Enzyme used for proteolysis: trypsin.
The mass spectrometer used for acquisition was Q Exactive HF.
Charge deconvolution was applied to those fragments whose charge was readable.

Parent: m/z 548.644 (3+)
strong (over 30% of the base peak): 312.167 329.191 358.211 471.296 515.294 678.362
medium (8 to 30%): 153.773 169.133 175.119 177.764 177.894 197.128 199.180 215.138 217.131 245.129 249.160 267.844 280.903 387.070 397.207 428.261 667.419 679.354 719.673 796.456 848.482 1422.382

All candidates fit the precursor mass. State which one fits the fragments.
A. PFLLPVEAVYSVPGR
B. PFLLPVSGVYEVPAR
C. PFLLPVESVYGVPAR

It's A: PFLLPVEAVYSVPGR.

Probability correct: 99%
Peak identities:
int PV-CO 169.13
y1 175.12
int PV 197.13
a2 217.13
b2 245.13
y3-NH3 312.17
y3 329.19
b3 358.21
int PVEA 397.21
y4 428.26
b4 471.30
y5 515.29
b6 667.42
y6 678.36
b7 796.46